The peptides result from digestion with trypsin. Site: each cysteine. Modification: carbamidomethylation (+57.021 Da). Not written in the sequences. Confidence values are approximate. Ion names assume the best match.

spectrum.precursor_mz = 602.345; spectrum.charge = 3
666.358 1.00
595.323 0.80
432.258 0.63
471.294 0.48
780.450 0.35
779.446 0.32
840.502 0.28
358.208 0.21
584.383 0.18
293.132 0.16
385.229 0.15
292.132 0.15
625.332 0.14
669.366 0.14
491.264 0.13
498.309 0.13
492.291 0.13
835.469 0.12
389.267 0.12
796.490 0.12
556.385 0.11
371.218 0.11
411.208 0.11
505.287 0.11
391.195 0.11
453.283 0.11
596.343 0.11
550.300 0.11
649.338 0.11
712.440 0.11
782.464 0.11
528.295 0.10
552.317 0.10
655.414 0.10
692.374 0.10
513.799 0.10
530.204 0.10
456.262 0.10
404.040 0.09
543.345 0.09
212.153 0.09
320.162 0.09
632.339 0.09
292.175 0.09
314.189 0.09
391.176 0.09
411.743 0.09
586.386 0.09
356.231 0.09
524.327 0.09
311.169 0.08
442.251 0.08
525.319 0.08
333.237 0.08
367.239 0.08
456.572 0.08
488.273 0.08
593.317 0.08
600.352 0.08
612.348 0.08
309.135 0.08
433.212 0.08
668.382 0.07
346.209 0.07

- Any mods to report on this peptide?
  No, none.

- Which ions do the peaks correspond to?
  432.258,y4
595.323,y5
666.358,y6
779.446,y7
471.294,b5
584.383,b6
655.414,b7
712.440,b8
840.502,b9
513.799,b10++
358.208,y3-NH3
649.338,y6-NH3
453.283,b5-H2O
411.743,b9-H2O++
505.287,b10-NH3++
556.385,a6
596.343,precursor-H2O+++
292.132,internal AYG
320.162,internal YGV

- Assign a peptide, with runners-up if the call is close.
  {"LGTKALAGQWLAYGVTR": "firm, 99%"}

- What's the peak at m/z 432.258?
  The ion at m/z 432.258 is y4, corresponding to the last 4 residues (GVTR), charge 1+.

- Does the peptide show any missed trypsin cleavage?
  1, after K4.

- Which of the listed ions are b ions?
  b5, b6, b7, b8, b9 and b10.

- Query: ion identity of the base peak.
  Ion y6 is the peak at m/z 666.358: the last 6 residues (AYGVTR), charge 1+.